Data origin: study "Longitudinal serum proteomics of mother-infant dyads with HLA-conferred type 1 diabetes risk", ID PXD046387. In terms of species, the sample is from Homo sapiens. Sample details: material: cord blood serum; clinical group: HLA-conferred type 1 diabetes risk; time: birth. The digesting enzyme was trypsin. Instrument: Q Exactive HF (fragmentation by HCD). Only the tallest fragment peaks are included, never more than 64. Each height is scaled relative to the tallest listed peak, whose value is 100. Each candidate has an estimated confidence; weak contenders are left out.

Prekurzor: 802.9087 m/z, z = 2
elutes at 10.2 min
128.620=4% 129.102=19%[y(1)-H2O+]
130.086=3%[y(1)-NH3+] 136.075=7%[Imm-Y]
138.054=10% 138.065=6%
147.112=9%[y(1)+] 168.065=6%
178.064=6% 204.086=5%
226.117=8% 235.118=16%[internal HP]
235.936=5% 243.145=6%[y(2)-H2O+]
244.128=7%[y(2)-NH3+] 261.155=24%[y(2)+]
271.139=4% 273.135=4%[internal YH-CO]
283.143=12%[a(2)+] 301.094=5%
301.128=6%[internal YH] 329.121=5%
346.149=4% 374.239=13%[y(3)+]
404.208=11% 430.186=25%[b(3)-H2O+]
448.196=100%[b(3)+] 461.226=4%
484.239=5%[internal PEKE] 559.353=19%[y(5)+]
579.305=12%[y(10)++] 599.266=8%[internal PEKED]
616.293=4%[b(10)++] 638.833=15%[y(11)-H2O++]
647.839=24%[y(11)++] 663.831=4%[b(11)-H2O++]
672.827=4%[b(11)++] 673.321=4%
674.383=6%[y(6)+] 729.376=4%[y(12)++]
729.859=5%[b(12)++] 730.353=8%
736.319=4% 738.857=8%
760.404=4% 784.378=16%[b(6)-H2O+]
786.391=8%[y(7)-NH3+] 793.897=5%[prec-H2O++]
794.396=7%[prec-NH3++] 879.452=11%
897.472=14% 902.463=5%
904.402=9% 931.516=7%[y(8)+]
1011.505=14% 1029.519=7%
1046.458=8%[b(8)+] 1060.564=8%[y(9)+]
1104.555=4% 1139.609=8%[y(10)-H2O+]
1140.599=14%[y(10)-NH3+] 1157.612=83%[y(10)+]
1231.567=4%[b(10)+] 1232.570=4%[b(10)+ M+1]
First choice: FYHPEKEDGKLNK
Confidence: confident
Mods: none
Molecular formula: C73H109N19O22
Error: +2.1 ppm
Share of listed intensity explained: 75%
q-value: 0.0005
Source protein: Complement C3 (C3, P01024)
Organism: Homo sapiens
Stretches of unproven order: K6-E7, G9-K10